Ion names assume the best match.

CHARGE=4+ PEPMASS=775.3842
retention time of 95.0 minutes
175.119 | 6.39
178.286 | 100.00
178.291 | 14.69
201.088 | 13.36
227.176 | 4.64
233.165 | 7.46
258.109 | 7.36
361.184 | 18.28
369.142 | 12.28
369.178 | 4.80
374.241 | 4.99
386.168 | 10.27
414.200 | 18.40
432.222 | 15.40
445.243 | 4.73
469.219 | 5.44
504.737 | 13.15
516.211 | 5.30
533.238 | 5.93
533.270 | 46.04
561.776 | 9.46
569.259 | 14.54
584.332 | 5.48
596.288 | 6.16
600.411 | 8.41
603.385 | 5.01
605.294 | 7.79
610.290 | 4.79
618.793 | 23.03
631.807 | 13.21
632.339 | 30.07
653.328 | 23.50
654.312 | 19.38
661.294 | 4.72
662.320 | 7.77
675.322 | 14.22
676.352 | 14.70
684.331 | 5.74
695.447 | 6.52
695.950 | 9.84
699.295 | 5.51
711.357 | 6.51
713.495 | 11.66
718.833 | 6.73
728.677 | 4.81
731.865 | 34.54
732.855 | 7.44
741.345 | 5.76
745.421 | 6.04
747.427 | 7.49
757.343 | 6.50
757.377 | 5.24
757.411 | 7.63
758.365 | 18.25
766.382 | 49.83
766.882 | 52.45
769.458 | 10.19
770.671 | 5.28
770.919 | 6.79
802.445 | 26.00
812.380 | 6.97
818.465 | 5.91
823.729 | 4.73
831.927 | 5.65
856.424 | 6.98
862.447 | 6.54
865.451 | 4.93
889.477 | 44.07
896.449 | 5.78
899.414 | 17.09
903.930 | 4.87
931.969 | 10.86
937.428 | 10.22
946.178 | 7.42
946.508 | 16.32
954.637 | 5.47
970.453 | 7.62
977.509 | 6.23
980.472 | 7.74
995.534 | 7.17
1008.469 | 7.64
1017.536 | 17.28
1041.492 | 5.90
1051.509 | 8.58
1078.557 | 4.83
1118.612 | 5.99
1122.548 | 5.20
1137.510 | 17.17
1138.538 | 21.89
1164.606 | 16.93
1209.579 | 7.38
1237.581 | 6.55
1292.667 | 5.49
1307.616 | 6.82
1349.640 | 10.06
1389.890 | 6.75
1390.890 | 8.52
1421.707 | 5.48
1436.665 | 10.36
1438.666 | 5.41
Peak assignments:
175.119	y1
361.184	y3
432.222	y4
533.270	y5
632.339	y6
745.421	y7
802.445	y8
889.477	y9
445.243	y9++
1017.536	y10
1164.606	y11
1292.667	y12
1421.707	y13
711.357	y13++
831.927	y15++
896.449	y16++
931.969	y17++
369.178	b6++
937.428	b8
469.219	b8++
1008.469	b9
504.737	b9++
1137.510	b10
569.259	b10++
618.793	b11++
1307.616	b12
654.312	b12++
1436.665	b13
718.833	b13++
903.930	b16++
1041.492	b18++
1237.581	y23-NH3++
980.472	a9
201.088	int. EA
227.176	int. II
258.109	int. QE
386.168	int. QEQ
533.238	int. QEQF
Best match: HEIIS[Formyl]EAEAEVAEIQEQFQSGLVTAGER (confidence 0.45); else [Formyl]-HEIISEAEAEVAEIQEQFQSGLVTAGER (confidence 0.05)
Observed mass: 3097.508 Da

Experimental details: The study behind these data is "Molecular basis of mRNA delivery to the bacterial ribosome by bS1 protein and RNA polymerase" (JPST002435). Source species: Escherichia coli. The sample: fraction: peptide SEC fraction 6. Proteins were subjected to digestion with trypsin. Instrument = Orbitrap Fusion Lumos; fragmentation = HCD.